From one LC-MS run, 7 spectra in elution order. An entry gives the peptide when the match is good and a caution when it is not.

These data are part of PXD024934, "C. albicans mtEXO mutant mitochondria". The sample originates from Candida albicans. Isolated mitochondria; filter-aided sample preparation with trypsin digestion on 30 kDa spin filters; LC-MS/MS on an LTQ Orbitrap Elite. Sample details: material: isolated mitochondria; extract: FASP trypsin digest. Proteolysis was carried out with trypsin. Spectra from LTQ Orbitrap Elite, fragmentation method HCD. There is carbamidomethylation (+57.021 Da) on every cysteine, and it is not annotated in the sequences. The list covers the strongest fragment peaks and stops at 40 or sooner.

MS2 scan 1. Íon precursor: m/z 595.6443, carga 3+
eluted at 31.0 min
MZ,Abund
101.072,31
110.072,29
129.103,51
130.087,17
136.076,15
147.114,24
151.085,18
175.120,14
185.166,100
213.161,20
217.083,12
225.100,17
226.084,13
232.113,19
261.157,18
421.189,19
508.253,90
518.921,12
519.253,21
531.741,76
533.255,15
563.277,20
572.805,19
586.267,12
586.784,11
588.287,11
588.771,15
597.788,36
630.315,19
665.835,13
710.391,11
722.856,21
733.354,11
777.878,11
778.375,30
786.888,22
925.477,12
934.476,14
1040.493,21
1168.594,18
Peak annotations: 147.114 [y(1) +K] | 261.157 [y(2) +N] | 421.189 [y(3) +C] | 572.805 [y(10)²⁺] | 630.315 [y(11)²⁺ +D] | 665.835 [y(12)²⁺ +A] | 722.856 [y(13)²⁺ +N] | 786.888 [y(14)²⁺ +Q] | 213.161 [b(2) +LV] | 129.103 [y(1)-H2O] | 130.087 [y(1)-NH3] | 777.878 [y(14)-H2O²⁺] | 778.375 [y(14)-NH3²⁺] | 185.166 [a(2)] | 101.072 [Q immonium]
What it could be:
1. LVQNADATRPAQVCNK (very high, 99%)
Mods: only the fixed ones | Cleavages seen: 8 of 15 | Protein: Replication protein A subunit (RFA1, Q5ACX4) | Observed mass: 1783.911 Da | Cleavage: one end was not made by the enzyme

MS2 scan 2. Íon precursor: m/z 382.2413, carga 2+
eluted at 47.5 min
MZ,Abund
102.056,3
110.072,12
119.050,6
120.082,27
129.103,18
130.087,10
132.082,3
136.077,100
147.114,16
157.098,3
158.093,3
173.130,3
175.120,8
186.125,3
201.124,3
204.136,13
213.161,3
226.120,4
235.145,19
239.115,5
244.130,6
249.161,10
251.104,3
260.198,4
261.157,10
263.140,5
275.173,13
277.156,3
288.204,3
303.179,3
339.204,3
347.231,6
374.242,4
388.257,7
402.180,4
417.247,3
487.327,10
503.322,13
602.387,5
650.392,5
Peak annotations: 147.114 [y(1) +K] | 204.136 [y(2) +G] | 275.173 [y(3) +A] | 388.257 [y(4) +L] | 487.327 [y(5) +V] | 650.392 [y(6) +Y] | 277.156 [b(2) +IY] | 129.103 [y(1)-H2O] | 130.087 [y(1)-NH3] | 186.125 [y(2)-H2O] | 249.161 [a(2)] | 213.161 [int VL] | 235.145 [int YV-CO] | 263.140 [int YV] | 136.077 [Y immonium]
What it could be:
1. IYVLAGK (very high, 99%)
Mods: none | Cleavages seen: 6 of 6 | Protein: ferric-chelate reductase (NADPH) (CAALFM_C700430WA, A0A1D8PQM2) | Observed mass: 762.468 Da | Cleavage: one end was not made by the enzyme

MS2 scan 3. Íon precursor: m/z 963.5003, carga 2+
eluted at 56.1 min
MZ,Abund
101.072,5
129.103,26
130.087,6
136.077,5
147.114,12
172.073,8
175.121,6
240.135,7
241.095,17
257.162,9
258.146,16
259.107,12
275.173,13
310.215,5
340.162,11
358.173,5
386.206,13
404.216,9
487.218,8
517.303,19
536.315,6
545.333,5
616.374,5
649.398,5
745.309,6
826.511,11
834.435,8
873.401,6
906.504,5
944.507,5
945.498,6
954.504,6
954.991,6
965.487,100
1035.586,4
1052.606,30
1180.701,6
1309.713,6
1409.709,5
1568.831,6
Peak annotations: 147.114 [y(1) +K] | 275.173 [y(2) +Q] | 404.216 [y(3) +E] | 517.303 [y(4) +I] | 616.374 [y(5) +V] | 826.511 [y(7) +PL] | 1052.606 [y(9) +PE] | 1180.701 [y(10) +K] | 172.073 [b(2) +NG] | 259.107 [b(3) +S] | 358.173 [b(4) +V] | 487.218 [b(5) +E] | 745.309 [b(7) +EE] | 873.401 [b(8) +K] | 129.103 [y(1)-H2O] | 130.087 [y(1)-NH3] | 257.162 [y(2)-H2O] | 258.146 [y(2)-NH3] | 386.206 [y(3)-H2O] | 1035.586 [y(9)-NH3] | 241.095 [b(3)-H2O] | 340.162 [b(4)-H2O] | 954.504 [parent-NH3²⁺] | 310.215 [int PLV] | 536.315 [int PEPLV] | 649.398 [int PEPLVI] | 101.072 [Q immonium]
What it could be:
1. NGSVEEEKPEPLVIEQK with an M+1 precursor (very high, 99%)
Mods: none | Cleavages seen: 12 of 16 | Protein: Uncharacterized protein (EMF1, A0A1D8PQ33) | Observed mass: 1924.986 Da (M+1 peak)

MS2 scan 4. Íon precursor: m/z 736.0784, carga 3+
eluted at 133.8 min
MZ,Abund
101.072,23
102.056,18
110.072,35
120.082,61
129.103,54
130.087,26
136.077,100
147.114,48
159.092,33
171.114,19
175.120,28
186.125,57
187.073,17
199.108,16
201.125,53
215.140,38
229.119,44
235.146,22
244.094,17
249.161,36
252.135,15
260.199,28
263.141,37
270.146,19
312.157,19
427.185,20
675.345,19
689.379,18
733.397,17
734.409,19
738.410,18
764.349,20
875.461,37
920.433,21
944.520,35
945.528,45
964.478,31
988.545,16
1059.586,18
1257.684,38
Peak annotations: 147.114 [y(1) +K] | 260.199 [y(2) +I] | 733.397 [y(13)²⁺] | 129.103 [y(1)-H2O] | 130.087 [y(1)-NH3] | 270.146 [b(5)-NH3²⁺] | 101.072 [a(1)] | 102.056 [E immonium] | 110.072 [H immonium]
What it could be:
1. QALKDALEIIHDVSTPVDIK with an M+1 precursor (low, 45%)
Observed mass: 2205.213 Da (M+1 peak)

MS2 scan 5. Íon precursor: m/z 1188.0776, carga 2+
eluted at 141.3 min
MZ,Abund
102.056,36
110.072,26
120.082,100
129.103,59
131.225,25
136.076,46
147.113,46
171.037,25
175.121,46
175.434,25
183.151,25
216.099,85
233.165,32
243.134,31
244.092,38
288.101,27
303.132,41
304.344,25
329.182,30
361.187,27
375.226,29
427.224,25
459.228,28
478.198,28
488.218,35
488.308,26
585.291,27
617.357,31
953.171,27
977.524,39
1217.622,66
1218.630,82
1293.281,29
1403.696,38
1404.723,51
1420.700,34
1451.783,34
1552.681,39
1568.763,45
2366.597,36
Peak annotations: 147.113 [y(1) +K] | 375.226 [y(3) +EV] | 488.308 [y(4) +I] | 617.357 [y(5) +E] | 1217.622 [y(10)] | 1403.696 [y(12) +GE] | 216.099 [b(2) +SQ] | 303.132 [b(3) +S] | 129.103 [y(1)-H2O] | 478.198 [int SFNE] | 488.218 [int PENF] | 102.056 [E immonium] | 120.082 [F immonium] | 136.076 [Y immonium] | 1218.630 [y(10) M+1]
What it could be:
1. SQSFNEIYGEPENFLEIEVK with an M+3 precursor (moderate, 80%)
2. SQSFNEIYGEPEN(deam)FLEIEVK with an M+2 precursor (very low, 10%)
Protein: Sorting nexin-3 (SNX3, Q5A748) | Observed mass: 2374.141 Da (M+3 peak)

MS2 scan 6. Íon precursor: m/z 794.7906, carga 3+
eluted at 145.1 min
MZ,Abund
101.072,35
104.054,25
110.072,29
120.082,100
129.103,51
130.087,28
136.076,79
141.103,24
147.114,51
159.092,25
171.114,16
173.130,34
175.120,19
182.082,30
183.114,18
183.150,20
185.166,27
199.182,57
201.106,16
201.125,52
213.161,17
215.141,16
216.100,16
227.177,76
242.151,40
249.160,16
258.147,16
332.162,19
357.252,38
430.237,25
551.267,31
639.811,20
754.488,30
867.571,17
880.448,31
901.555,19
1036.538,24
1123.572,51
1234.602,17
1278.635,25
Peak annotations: 147.114 [y(1) +K] | 357.252 [y(3) +PL] | 754.488 [y(7)] | 867.571 [y(8) +I] | 129.103 [y(1)-H2O] | 130.087 [y(1)-NH3] | 101.072 [Q immonium] | 104.054 [M immonium]
What it could be:
1. KDTVLVSIMAVNNEIGVIQPLK with an M+1 precursor (low, 40%)
Observed mass: 2381.350 Da (M+1 peak)

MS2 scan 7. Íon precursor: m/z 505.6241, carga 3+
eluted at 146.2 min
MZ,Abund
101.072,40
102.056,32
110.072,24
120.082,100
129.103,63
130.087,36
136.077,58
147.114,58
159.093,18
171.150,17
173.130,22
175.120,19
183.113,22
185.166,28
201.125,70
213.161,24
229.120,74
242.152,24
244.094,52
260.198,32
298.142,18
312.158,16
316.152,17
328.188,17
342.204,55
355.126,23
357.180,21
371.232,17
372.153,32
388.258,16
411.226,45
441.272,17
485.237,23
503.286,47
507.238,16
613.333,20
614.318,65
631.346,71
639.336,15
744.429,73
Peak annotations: 147.114 [y(1) +K] | 260.198 [y(2) +I] | 388.258 [y(3) +Q] | 503.286 [y(4) +D] | 631.346 [y(5) +Q] | 744.429 [y(6) +L] | 229.120 [b(2) +LD] | 342.204 [b(3) +L] | 441.272 [b(4) +V] | 129.103 [y(1)-H2O] | 130.087 [y(1)-NH3] | 371.232 [y(3)-NH3] | 613.333 [y(5)-H2O] | 614.318 [y(5)-NH3] | 639.336 [b(6)-H2O] | 201.125 [a(2)] | 185.166 [int LV-CO] | 213.161 [int LV] | 242.152 [int LQ] | 244.094 [int QD] | 298.142 [int VES-H2O] | 316.152 [int VES] | 328.188 [int DLV] | 357.180 [int LQD] | 372.153 [int QDQ] | 485.237 [int LQDQ] | 101.072 [Q immonium] | 102.056 [E immonium]
What it could be:
1. LDLVESILQDQIK with an M+1 precursor (very high, 99%)
Mods: none | Cleavages seen: 9 of 12 | Protein: 26S proteasome regulatory subunit RPN2 (RPN2, Q5A3L0) | Observed mass: 1513.850 Da (M+1 peak)